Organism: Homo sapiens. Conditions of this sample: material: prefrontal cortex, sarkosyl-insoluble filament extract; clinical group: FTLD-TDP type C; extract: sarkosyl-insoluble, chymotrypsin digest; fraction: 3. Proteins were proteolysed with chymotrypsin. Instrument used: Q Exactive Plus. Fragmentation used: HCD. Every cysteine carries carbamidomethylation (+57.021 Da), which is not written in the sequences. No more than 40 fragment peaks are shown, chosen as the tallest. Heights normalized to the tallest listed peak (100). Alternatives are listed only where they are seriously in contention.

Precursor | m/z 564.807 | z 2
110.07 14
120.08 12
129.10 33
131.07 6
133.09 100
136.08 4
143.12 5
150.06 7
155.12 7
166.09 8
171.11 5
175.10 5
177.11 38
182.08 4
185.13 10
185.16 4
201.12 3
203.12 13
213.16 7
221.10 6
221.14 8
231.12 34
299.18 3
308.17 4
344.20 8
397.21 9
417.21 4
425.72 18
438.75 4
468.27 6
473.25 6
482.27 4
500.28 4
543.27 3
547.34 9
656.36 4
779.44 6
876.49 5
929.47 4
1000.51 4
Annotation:
| m/z | ion |
|---|---|
| 110.07 | Imm-H |
| 120.08 | Imm-F |
| 166.09 | y1 |
| 308.17 | int(IHG) |
| 397.21 | b7(2+) |
| 417.21 | b8-17(2+) |
| 425.72 | b8(2+) |
| 473.25 | y4 |
| 482.27 | b9(2+) |
| 543.27 | b5 |
| 656.36 | b6 |
| 929.47 | y8 |
| 1000.51 | y9 |
Likeliest peptide: KAVEDIHGLF
Certainty: firm, 99%
Other contenders: none close
Modified residues: none; Elemental formula: C52H81N13O15; Calculated mass: 1127.5975 Da; Intensity explained: 21%; Bonds covered: 7 of 9; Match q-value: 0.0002; Protein: Eukaryotic translation initiation factor 3 subunit A (EIF3A, Q14152); Species: Homo sapiens; Precursor neutral mass: 1127.599 Da; Residues whose order the peaks leave open: V3-D5